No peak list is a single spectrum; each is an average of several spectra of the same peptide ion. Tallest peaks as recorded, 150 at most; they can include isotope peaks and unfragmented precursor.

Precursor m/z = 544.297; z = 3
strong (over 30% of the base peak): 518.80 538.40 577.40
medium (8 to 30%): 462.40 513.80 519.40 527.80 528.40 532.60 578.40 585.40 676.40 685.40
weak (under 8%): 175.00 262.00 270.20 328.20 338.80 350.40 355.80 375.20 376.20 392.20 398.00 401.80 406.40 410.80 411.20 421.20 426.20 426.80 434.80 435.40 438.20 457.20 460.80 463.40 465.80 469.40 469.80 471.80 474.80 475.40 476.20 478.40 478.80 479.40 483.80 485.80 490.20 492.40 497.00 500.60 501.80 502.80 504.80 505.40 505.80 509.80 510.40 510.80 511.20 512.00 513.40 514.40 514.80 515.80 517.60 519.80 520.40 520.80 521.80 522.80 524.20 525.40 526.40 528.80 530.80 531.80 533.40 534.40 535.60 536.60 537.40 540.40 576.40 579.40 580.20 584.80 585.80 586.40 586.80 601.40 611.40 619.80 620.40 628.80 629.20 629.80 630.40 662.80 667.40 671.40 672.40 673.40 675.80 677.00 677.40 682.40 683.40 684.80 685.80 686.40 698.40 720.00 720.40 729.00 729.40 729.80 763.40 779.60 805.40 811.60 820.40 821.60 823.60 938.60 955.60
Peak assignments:
ion	m/z
y3 +LSR	375.20
y4 +S	462.40
y5 +D	577.40
y6 +V	676.40
y7 +S	763.40
y8 +G	820.40
b2 +IR	270.20
b5 +DLL	611.40
b6 +A	682.40
b7 +E	811.60
b9 +GS	955.60
b10++ +V	527.80
b11++ +D	585.40
b13++ +SL	685.40
b10-H2O++	518.80
precursor-H2O+++	538.40
y4 M+1	463.40
y5 M+1	578.40
b6 M+1	683.40
y8 M+1	821.60
What it could be:
1. IRDLLAEGSVDSLSR | 0.99
Molecular formula: C68H119N21O25; Calculated monoisotopic mass: 1629.8686 Da; Order taken from the database: I1-R2, D3-L5, S14-R15

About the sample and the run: The sample analysed here came from Danio rerio. The method of fragmentation was CID. MS2 resolution: low (0.5 m/z tolerance).